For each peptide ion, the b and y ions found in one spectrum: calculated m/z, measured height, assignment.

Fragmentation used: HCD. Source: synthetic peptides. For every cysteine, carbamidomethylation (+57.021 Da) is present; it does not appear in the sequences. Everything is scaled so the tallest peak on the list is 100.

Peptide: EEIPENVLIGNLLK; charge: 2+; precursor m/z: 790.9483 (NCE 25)
147.113;4 <y1>,
259.092;41 <b2>,
260.197;3 <y2>,
372.177;13 <b3>,
373.281;2 <y3>,
469.229;1 <b4>,
487.324;2 <y4>,
544.345;18 <y5>,
598.272;1 <b5>,
605.364;100 <y11++>,
657.429;9 <y6>,
661.906;20 <y12++>,
712.315;1 <b6>,
770.513;16 <y7>,
811.383;4 <b7>,
869.582;4 <y8>,
924.467;3 <b8>,
983.625;7 <y9>,
1037.551;2 <b9>,
1112.667;3 <y10>,
1209.720;77 <y11>,
1321.700;1 <b12>

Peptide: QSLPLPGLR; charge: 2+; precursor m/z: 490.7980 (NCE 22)
175.119;2 <y1>,
216.098;18 <b2>,
221.642;1 <y4++>,
278.184;1 <y5++>,
288.203;1 <y2>,
326.711;60 <y6++>,
329.182;29 <b3>,
345.224;3 <y3>,
383.253;11 <y7++>,
426.235;1 <b4>,
426.769;1 <y8++>,
442.277;70 <y4>,
539.319;2 <b5>,
555.361;6 <y5>,
636.372;1 <b6>,
652.414;100 <y6>,
765.498;12 <y7>,
806.477;1 <b8>,
852.530;3 <y8>

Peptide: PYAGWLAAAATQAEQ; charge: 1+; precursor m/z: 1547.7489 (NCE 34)
147.076;12 <y1>,
261.123;53 <b2>,
276.119;4 <y2>,
332.160;96 <b3>,
347.156;6 <y3>,
389.182;70 <b4>,
475.215;7 <y4>,
575.261;100 <b5>,
576.262;5 <y5>,
647.299;5 <y6>,
688.345;95 <b6>,
759.382;91 <b7>,
830.420;73 <b8>,
901.457;47 <b9>,
972.494;19 <b10>,
1073.542;5 <b11>

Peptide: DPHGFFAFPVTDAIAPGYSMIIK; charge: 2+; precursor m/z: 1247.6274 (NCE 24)
147.113;1 <y1>,
260.197;2 <y2>,
350.146;4 <b3>,
373.281;2 <y3>,
407.167;2 <b4>,
504.321;2 <y4>,
554.236;4 <b5>,
591.353;2 <y5>,
701.304;7 <b6>,
772.341;11 <b7>,
908.491;28 <y8>,
919.410;26 <b8>,
979.528;13 <y9>,
1073.058;2 <y20++>,
1092.612;2 <y10>,
1115.531;3 <b10>,
1118.033;4 <b21++>,
1141.588;70 <y21++>,
1163.649;5 <y11>,
1174.575;2 <b22++>,
1190.114;100 <y22++>,
1216.579;4 <b11>,
1278.676;2 <y12>,
1331.605;4 <b12>,
1379.724;3 <y13>,
1402.643;1 <b13>,
1478.792;1 <y14>,
1515.727;5 <b14>,
1575.845;32 <y15>,
1586.764;10 <b15>,
1722.913;5 <y16>,
1793.951;5 <y17>,
1941.019;4 <y18>

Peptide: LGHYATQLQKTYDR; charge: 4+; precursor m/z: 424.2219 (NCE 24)
171.113;2 <b2>,
175.119;13 <y1>,
271.640;4 <b5++>,
277.632;4 <y4++>,
290.146;8 <y2>,
308.172;25 <b3>,
308.503;2 <y7+++>,
322.164;7 <b6++>,
341.680;10 <y5++>,
384.872;2 <y9+++>,
386.193;8 <b7++>,
405.709;11 <y6++>,
453.209;19 <y3>,
462.251;65 <y7++>,
471.235;6 <b4>,
507.256;6 <b13+++>,
508.592;6 <y12+++>,
526.280;24 <y8++>,
527.599;100 <y13+++>,
542.272;18 <b5>,
554.257;41 <y4>,
576.804;24 <y9++>,
612.323;15 <y10++>,
643.320;13 <b6>,
682.352;35 <y5>,
693.854;33 <y11++>,
771.378;11 <b7>,
810.410;9 <y6>,
923.495;3 <y7>

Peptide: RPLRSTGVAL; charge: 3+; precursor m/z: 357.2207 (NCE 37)
132.102;100 <y1>,
203.139;19 <y2>,
254.161;6 <b2>,
262.177;12 <b4++>,
305.693;7 <b5++>,
356.217;5 <b6++>,
367.245;11 <b3>,
384.727;83 <b7++>,
434.262;14 <b8++>,
711.426;9 <b6>,
768.448;19 <b7>,
867.516;6 <b8>

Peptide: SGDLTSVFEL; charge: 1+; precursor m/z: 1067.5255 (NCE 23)
260.088;3 <b3>,
261.145;3 <y2>,
373.172;6 <b4>,
408.213;13 <y3>,
474.219;24 <b5>,
507.281;6 <y4>,
561.251;24 <b6>,
594.313;22 <y5>,
660.320;100 <b7>,
695.361;14 <y6>,
807.388;83 <b8>,
808.445;3 <y7>,
936.431;98 <b9>